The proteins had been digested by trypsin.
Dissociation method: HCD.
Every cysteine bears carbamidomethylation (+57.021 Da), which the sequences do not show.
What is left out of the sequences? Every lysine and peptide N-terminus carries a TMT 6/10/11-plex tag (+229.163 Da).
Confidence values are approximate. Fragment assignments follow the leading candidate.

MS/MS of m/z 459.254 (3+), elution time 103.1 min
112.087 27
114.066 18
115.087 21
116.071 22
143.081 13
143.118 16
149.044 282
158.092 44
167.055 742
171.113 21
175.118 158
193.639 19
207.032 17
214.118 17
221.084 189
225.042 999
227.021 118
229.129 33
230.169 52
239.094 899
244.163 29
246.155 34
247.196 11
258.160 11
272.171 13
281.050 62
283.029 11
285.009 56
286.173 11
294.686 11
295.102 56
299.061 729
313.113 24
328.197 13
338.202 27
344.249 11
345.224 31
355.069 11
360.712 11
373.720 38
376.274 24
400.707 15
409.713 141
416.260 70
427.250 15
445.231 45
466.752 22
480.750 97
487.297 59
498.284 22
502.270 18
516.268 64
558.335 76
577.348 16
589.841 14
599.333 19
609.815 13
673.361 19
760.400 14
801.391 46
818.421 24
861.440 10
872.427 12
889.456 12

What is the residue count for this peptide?
Residues: 11.

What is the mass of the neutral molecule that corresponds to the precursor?
With 1.00728 as the proton mass, (m/z − 1.00728) × 3 = 1374.740 Da.

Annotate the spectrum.
112.087 [Imm-R-NH3]; 158.092 [y1-NH3]; 175.118 [y1]; 193.639 [b1++]; 229.129 [y2-NH3]; 230.169 [intact tag]; 246.155 [y2]; 258.160 [b2++]; 328.197 [y3-NH3]; 345.224 [y3]; 400.707 [b5-H2O++]; 409.713 [b5++]; 416.260 [y4]; 445.231 [b6++]; 480.750 [b7++]; 487.297 [y5]; 498.284 [b2-NH3]; 516.268 [b8++]; 558.335 [y6]; 599.333 [b3-NH3]; 673.361 [y7]; 760.400 [y8]; 801.391 [b5-NH3]; 818.421 [b5]; 861.440 [y9]; 872.427 [b6-NH3]; 889.456 [b6]

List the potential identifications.
RETSDAAAVAR
Estimated confidence: high

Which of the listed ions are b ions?
b1, b2, b5, b6, b7 and b8.

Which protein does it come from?
PF6 protein (CHLRE_10g434400v5, Q9ATK5), residues 1860 to 1870.